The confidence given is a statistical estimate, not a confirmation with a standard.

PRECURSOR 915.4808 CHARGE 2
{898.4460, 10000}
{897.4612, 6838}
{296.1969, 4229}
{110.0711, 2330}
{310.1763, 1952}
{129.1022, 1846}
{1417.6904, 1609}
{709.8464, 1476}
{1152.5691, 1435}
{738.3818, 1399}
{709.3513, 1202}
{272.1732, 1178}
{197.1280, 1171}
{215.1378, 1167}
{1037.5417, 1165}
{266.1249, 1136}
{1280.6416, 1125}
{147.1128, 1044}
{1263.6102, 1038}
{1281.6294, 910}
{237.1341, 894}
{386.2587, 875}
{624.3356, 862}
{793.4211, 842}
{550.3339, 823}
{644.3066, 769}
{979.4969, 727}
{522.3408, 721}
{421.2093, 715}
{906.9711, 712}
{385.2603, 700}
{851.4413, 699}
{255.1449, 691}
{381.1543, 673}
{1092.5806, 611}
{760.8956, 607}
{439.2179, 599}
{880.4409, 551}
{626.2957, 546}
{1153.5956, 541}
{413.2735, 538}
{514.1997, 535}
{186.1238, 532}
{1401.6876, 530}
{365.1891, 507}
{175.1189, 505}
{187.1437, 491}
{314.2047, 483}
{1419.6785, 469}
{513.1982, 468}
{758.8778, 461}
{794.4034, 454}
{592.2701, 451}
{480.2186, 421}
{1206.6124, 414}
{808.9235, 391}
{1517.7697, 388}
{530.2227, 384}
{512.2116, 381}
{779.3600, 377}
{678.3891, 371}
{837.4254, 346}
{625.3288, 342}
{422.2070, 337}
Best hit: LTVVHQDWLNGKEYK (high, 99%)
PTMs: none
Formula: C84H128N22O24
Mass error: -0.1 ppm
Explained intensity: 55%
Source protein: Immunoglobulin heavy constant gamma 2 (IGHG2, P01859)
Protein positions: 185-199
Organism: Homo sapiens
Residues whose order the peaks leave open: L1-T2, G11-K12
Labelled peaks:
147.1128  y1
310.1763  y2
439.2179  y3
624.3356  y5
738.3818  y6
1037.5417  y8
1152.5691  y9
1280.6416  y10
1417.6904  y11
709.3513  y11 2+
758.8778  y12 2+
215.1378  b2
314.2047  b3
413.2735  b4
550.3339  b5
678.3891  b6
793.4211  b7
979.4969  b8
1092.5806  b9
1206.6124  b10
760.8956  b13 2+
129.1022  y1-H2O
421.2093  y3-H2O
1263.6102  y10-NH3
197.1280  b2-H2O
296.1969  b3-H2O
187.1437  a2
522.3408  a5
906.9711  parent-NH3 2+
186.1238  internal GK
237.1341  internal VH
266.1249  internal HQ
381.1543  internal HQD
480.2186  internal VHQD
110.0711  H immonium
709.8464  y11 2+ 13C

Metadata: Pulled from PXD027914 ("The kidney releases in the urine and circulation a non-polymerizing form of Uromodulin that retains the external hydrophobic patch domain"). The analysed material came from Homo sapiens. Experimental condition: material: urine; method: Orbitrap Exploris 480, FAIMS 3 compensation voltages, 180 min gradient. Peptides were produced with trypsin as the protease. Fragmentation was done with HCD.